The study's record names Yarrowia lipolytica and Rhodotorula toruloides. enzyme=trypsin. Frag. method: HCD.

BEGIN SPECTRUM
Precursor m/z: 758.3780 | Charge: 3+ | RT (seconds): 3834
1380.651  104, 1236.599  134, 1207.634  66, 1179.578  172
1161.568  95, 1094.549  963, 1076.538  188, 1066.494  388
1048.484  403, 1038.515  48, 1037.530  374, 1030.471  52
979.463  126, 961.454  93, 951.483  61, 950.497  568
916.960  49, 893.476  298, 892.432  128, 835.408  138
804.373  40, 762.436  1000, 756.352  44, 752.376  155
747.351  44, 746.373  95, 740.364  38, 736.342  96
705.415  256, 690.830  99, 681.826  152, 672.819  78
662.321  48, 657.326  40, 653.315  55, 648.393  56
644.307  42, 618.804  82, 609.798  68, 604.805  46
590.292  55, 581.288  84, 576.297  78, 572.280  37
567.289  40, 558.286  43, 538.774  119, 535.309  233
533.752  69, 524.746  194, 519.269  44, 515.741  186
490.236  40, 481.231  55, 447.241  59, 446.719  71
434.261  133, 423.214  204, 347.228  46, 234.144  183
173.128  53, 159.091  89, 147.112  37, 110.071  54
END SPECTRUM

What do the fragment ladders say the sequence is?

Precursor at m/z 758.3780 and 3+, hence neutral mass 2272.112 Da.

The y-ion series, read from the C-terminus, with a start of 19.018 (water plus a proton):
y1 147.112: +128.094 = K
y2 234.144: +87.032 = S
y3 347.228: +113.084 = L/I
y4 434.261: +87.033 = S
y5 535.309: +101.048 = T
y6 648.393: +113.084 = L/I
y7 705.415: +57.022 = G
y8 762.436: +57.021 = G
y9 893.476: +131.040 = M
y10 950.497: +57.021 = G
y11 1037.530: +87.033 = S
y12 1094.549: +57.019 = G
y13 1207.634: +113.085 = L/I
Step from the last y ion to MH+: 1065.49 = an unread stretch

b ions: N-terminus first, starting mass one proton (1.007):
b ion 423.214: +422.207 = an unread stretch
b ion 736.342: +313.128 = an unread stretch
b ion 835.408: +99.066 = V
b ion 892.432: +57.024 = G
b ion 979.463: +87.031 = S
b ion 1066.494: +87.031 = S
b ion 1179.578: +113.084 = L/I
b ion 1236.599: +57.021 = G
b ion 1380.651: +144.052 = a gap that fits G + S (order open)

Combined: {422.207}{313.128}VGSSLGSGMGGLTSLSK. These steps give only the mass of each gap. Any L could be I.

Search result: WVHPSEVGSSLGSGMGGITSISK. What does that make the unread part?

422.207 Da is WVH, whose residues add up to 422.207.
313.128 Da is PSE, whose residues add up to 313.127.
Peptide mass: 2272.116 Da (calculated).

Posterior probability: 99%
Peak assignments:
762.436  y8
1094.549  y12
950.497  y10
1048.484  b10-H2O
1066.494  b10
1037.530  y11
893.476  y9
705.415  y7
535.309  y5
423.214  b3
524.746  b10-H2O²⁺
1076.538  y12-H2O
234.144  y2
1179.578  b11
752.376  prec-H2O³⁺
681.826  b14-H2O²⁺
835.408  b7
1236.599  b12
434.261  y4
892.432  b8
979.463  b9
538.774  y12-H2O²⁺
1380.651  b14
690.830  b14²⁺
736.342  b6
1161.568  b11-H2O
961.454  b9-H2O
159.091  imm(W)
581.288  b11-H2O²⁺
618.804  b12²⁺
446.719  b8²⁺
533.752  b10²⁺
609.798  b12-H2O²⁺
1207.634  y13
447.241  y9²⁺
648.393  y6
590.292  b11²⁺
653.315  b13-H2O²⁺
481.231  b9-H2O²⁺
110.071  imm(H)
916.960  y20-H2O²⁺
662.321  b13²⁺
347.228  y3
519.269  y11²⁺
747.351  b15-H2O²⁺
756.352  b15²⁺
804.373  b17-H2O²⁺
490.236  b9²⁺
147.112  y1